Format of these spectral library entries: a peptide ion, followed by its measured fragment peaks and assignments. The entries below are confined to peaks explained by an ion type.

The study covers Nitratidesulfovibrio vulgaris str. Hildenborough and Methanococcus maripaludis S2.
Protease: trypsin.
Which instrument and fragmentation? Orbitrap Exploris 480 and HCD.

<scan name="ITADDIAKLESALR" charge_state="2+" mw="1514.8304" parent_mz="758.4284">
<x>887.537 701.884 651.359 816.503 688.403 1301.713 516.232 575.317 215.140 1000.625 175.120 1230.677 187.145 1115.647 749.420 558.329 615.841 403.147 446.276 197.129 268.166 498.218 302.098 500.814</x>
<i>100.0 88.9 56.6 52.6 50.0 39.0 34.6 28.7 27.5 27.3 25.0 24.0 23.5 21.4 20.4 19.0 18.0 17.5 17.1 16.5 11.9 10.5 9.1 8.8</i>
<ann>"y8" "y13²⁺" "y12²⁺" "y7" "y6" "y12" "b5" "y5" "b2" "y9" "y1" "y11" "a2" "y10" "parent-H2O²⁺" "y10²⁺" "y11²⁺" "int. TADD" "y4" "b2-H2O" "b3-H2O" "b5-H2O" "int. ADD" "y9²⁺"</ann>
</scan>
Probability correct: 99%

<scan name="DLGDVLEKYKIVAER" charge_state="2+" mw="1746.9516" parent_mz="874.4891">
<x>1135.652 878.513 674.406 1248.736 1006.608 816.971 760.430 865.974 401.166 500.235 865.485 715.450 201.124 175.119 229.119 624.872 587.356 136.076 474.270 472.241 613.321 1033.523 731.918 1519.839 742.364 375.204 568.325</x>
<i>100.0 99.7 86.8 86.0 81.4 78.8 75.1 70.2 69.9 53.1 47.5 47.0 45.8 36.0 35.9 34.7 34.0 33.1 29.2 25.8 22.2 22.2 22.1 20.8 17.2 17.1 16.7</i>
<ann>"y9" "y7" "y11²⁺" "y10" "y8" "y14²⁺" "y13²⁺" "parent-NH3²⁺" "b4" "b5" "parent-H2O²⁺" "y6" "a2" "y1" "b2" "y10²⁺" "y5" "immonium Y" "y4" "a5" "b6" "b9" "y12²⁺" "y13" "b7" "y3" "y9²⁺"</ann>
</scan>
Probability correct: 99%

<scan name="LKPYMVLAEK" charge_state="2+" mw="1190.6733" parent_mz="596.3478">
<x>129.102 950.504 475.755 690.387 853.449 242.187 491.233 392.165 460.279 539.802 559.346 147.113 347.192 102.055 104.053 225.160</x>
<i>100.0 73.0 25.6 12.9 12.0 9.9 9.4 7.8 7.4 6.4 5.3 4.3 4.1 3.7 3.4 2.5</i>
<ann>"y1-H2O" "y8" "y8²⁺" "y6" "y7" "b2" "int. PYMV" "int. PYM" "y4" "y9²⁺" "y5" "y1" "y3" "immonium E" "immonium M" "b2-NH3"</ann>
</scan>
Probability correct: 99%

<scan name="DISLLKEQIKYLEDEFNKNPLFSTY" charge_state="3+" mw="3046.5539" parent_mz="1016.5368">
<x>201.124 283.129 1161.114 1152.601 727.368 411.225 1266.179 316.151 1339.723 429.235 136.076 189.088 182.082 1104.090 229.119 927.515 120.081 211.145 298.141 265.119 666.383 183.150 1040.041</x>
<i>100.0 88.6 84.0 83.3 67.0 66.8 63.1 51.6 49.2 47.7 47.0 46.1 44.6 44.6 41.2 39.9 39.1 37.9 35.6 35.4 32.2 32.2 30.5</i>
<ann>"a2" "y2" "b19²⁺" "b19-NH3²⁺" "y6" "b4-H2O" "b21²⁺" "b3" "b22²⁺" "b4" "immonium Y" "int. ST" "y1" "b18²⁺" "b2" "b8" "immonium F" "int. PL" "b3-H2O" "y2-H2O" "b11²⁺" "int. PL-CO" "b17²⁺"</ann>
</scan>
Probability correct: 90%

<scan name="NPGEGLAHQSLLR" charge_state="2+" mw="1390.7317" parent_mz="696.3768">
<x>639.354 687.864 994.583 824.477 753.440 590.827 1180.647 687.371 1123.625 616.382 212.104 630.349 175.120 497.794 488.322 937.565 184.109 398.167 438.163 288.204 381.141 562.319 284.126 551.244 252.099 540.279 568.275 195.077</x>
<i>100.0 49.8 48.9 44.8 40.2 34.3 25.7 23.3 22.9 18.9 16.7 16.3 13.3 12.5 11.3 10.7 8.8 8.3 7.8 7.8 6.9 6.7 6.6 6.3 6.2 5.7 5.4 5.3</i>
<ann>"y12²⁺" "parent-NH3²⁺" "y9" "y7" "y6" "y11²⁺" "y11" "parent-H2O²⁺" "y10" "y5" "b2" "y12-H2O²⁺" "y1" "y9²⁺" "y4" "y8" "a2" "b4" "b5-NH3" "y2" "b4-NH3" "y10²⁺" "int. PGE" "b6-NH3" "b3-NH3" "a6" "b6" "b2-NH3"</ann>
</scan>
Probability correct: 99%